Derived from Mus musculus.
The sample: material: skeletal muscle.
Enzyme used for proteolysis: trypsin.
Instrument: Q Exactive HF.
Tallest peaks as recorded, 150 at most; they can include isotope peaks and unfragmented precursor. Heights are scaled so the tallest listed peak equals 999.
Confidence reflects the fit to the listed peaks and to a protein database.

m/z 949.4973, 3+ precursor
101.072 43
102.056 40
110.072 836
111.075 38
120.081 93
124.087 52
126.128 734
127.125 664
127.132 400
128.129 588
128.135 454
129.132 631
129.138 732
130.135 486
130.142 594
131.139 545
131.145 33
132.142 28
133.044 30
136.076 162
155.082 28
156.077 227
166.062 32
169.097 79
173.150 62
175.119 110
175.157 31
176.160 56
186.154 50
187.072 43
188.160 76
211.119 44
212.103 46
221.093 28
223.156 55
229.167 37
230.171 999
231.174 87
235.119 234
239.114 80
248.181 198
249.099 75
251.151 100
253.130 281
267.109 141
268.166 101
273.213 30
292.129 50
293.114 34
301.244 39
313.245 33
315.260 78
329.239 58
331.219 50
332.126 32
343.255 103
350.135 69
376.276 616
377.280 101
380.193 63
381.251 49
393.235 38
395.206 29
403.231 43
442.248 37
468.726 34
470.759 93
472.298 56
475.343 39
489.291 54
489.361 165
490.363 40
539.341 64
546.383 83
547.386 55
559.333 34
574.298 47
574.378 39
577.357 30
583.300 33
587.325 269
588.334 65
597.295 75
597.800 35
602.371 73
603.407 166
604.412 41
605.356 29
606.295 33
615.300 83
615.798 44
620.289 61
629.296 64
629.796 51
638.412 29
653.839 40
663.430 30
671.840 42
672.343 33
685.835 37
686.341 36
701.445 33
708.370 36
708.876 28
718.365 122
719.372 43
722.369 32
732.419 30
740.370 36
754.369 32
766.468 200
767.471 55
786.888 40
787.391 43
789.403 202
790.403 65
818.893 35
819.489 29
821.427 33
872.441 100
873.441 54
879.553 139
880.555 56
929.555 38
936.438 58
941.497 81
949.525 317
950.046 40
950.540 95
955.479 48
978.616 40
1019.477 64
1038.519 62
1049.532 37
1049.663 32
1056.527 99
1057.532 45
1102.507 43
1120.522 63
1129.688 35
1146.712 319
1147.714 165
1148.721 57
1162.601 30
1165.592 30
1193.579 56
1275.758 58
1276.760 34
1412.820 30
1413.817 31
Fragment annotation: {"376.28": "y1 +K(tmt)", "489.36": "y2 +L", "603.41": "y3 +N", "766.47": "y4 +Y", "879.55": "y5 +L", "978.62": "y6 +V", "1049.66": "y7 +A", "1146.71": "y8 +P", "1275.76": "y9 +E", "1412.82": "y10 +H", "343.26": "b1 +(tmt)-I", "472.30": "b2 +E", "587.33": "b3 +D", "718.37": "b4 +M", "789.40": "b5 +A", "936.44": "b6 +M(ox)", "1129.69": "y8-NH3", "872.44": "b6-CH4SO", "1019.48": "b7-CH4SO", "1120.52": "b8-CH4SO", "315.26": "a1", "559.33": "a3", "268.17": "int(PAV)", "380.19": "int(LHE)", "381.25": "int(PAVL)", "102.06": "imm E", "110.07": "imm H", "136.08": "imm Y", "230.17": "intact tag", "126.13": "tag reporter", "127.13": "tag reporter", "127.13": "tag reporter", "128.13": "tag reporter", "128.14": "tag reporter", "129.13": "tag reporter", "129.14": "tag reporter", "130.14": "tag reporter", "130.14": "tag reporter", "131.14": "tag reporter", "131.15": "tag reporter", "111.08": "imm H 13C", "132.14": "tag reporter 13C", "231.17": "intact tag 13C", "377.28": "y1 13C", "490.36": "y2 13C", "588.33": "b3 13C", "604.41": "y3 13C", "719.37": "b4 13C", "767.47": "y4 13C", "790.40": "b5 13C", "873.44": "b6-CH4SO 13C", "880.56": "y5 13C", "1147.71": "y8 13C", "1148.72": "y8 13C2", "1276.76": "y9 13C", "1413.82": "y10 13C"}
Candidates:
1. (tmt)-IEDMAM(ox)M(ox)THLHEPAVLYNLK(tmt) (0.99)
Calculated monoisotopic mass: 2845.4582 Da; Share of listed intensity explained: 68%; Cleavages seen: 16 of 19; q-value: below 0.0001; Measured neutral mass: 2845.470 Da